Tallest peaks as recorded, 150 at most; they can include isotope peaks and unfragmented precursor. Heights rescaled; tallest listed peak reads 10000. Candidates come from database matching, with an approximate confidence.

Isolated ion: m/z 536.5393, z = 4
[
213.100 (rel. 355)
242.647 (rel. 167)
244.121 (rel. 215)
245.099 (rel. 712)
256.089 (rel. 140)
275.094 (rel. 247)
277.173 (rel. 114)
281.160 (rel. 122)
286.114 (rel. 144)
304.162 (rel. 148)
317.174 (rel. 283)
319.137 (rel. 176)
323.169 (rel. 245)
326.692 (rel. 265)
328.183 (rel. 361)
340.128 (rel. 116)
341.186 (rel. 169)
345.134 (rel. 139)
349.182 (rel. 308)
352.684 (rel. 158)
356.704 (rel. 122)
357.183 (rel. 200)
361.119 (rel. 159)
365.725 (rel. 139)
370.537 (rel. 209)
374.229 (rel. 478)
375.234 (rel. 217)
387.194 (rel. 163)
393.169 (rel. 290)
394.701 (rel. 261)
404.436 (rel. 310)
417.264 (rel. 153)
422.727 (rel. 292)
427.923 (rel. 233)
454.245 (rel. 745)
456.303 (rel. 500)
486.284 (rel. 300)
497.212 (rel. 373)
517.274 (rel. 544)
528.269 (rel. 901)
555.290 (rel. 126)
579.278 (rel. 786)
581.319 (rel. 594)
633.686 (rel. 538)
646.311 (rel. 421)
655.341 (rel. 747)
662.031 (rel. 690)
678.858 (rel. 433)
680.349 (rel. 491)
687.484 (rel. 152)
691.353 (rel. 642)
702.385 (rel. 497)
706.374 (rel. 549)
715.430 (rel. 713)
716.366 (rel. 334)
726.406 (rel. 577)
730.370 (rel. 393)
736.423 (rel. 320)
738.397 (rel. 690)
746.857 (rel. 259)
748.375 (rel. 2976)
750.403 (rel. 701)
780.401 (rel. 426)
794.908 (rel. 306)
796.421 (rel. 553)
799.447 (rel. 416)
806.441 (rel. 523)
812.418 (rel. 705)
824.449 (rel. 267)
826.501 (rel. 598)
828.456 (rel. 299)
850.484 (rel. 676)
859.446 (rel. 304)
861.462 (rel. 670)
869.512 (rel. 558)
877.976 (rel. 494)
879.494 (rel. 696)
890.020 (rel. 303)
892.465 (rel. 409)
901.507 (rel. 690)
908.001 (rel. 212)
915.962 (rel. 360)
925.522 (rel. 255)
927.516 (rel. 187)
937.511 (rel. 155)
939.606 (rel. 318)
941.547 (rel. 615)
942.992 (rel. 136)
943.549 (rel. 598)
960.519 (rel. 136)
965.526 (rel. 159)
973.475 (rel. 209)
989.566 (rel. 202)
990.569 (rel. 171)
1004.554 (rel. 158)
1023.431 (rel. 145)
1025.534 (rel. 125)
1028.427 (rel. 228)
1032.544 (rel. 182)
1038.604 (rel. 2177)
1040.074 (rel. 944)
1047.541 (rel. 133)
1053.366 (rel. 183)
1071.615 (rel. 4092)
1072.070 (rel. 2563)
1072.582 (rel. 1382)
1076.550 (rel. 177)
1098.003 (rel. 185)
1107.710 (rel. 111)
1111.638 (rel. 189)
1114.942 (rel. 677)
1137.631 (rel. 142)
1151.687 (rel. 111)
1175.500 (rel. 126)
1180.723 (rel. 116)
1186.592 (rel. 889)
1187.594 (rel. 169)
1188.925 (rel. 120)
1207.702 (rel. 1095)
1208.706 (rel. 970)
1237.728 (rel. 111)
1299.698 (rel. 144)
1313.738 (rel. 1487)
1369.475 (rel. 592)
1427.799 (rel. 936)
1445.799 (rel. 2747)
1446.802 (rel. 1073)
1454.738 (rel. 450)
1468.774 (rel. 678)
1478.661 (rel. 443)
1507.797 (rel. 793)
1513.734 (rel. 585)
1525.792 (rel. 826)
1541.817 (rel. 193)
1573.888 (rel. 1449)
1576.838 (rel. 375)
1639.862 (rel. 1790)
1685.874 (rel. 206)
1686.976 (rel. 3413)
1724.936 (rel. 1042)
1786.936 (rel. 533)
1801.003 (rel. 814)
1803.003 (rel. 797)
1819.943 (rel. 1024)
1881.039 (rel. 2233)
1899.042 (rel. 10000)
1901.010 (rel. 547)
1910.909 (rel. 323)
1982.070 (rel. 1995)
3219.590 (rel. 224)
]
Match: PM[Oxidation]PDLKNVRSKIGSTENLK [secure]
PTMs: oxidation on M2
Elemental formula: C91H159N27O30S
Monoisotopic mass: 2142.1467 Da
Mass error: -8.7 ppm
Matched intensity: 43%
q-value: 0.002
Precursor neutral mass: 2142.128 Da
Order not fixed by the main ion series: P1-M2, N7-S10, S14-E16, N17-K19
Peak assignments:
245.099	b2
345.134	internal TEN
374.229	y3
375.234	y3 isotope
393.169	b4-CH4SO
422.727	y8-NH3 2+
486.284	y9-H2O 2+
633.686	y17 3+
680.349	b6-H2O
691.353	y6
730.370	y7-H2O
748.375	y7
861.462	y8
901.507	y16 2+
989.566	y9
990.569	y9 isotope
1072.070	prec 2+
1072.582	prec 2+ isotope
1313.738	y12-H2O
1427.799	y13-H2O
1445.799	y13
1446.802	y13 isotope
1573.888	y14
1686.976	y15
1819.943	b17-CH4SO
1881.039	y17-H2O
1899.042	y17
1982.070	y18-CH4SO

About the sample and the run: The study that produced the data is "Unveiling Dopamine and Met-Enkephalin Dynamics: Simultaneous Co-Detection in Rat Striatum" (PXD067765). Species sampled: Rattus norvegicus. Experimental condition: material: striatal slice releasate; extract: C18 microbead capture. Was there a digestion step? No, the peptides were measured without protease treatment. These spectra were measured on timsTOF Pro 2.